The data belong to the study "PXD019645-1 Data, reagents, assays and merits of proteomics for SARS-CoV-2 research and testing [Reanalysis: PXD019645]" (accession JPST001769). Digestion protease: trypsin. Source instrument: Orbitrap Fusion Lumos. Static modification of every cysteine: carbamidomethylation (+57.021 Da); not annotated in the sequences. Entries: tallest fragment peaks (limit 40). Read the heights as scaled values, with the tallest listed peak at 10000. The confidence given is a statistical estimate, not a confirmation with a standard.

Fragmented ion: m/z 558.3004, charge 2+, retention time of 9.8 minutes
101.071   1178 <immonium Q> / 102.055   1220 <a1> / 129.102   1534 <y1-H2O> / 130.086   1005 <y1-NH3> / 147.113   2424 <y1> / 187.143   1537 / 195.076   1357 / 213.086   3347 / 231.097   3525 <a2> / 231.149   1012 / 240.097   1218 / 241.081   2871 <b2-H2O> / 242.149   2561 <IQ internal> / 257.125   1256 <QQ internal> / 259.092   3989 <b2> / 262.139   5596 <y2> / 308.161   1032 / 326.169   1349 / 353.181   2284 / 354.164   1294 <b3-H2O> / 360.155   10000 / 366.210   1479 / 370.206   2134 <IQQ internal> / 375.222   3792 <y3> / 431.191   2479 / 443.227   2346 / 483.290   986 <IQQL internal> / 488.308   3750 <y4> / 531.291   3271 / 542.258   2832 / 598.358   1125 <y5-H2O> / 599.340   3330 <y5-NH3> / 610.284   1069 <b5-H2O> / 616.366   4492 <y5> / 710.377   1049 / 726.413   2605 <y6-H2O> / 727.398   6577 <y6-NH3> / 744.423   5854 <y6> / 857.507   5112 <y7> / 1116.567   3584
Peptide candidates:
#1 EEIQQLLDK	very strong
Error: -0.7 ppm | Cleavages seen: 7 of 8 | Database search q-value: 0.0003 | Measured neutral mass: 1114.586 Da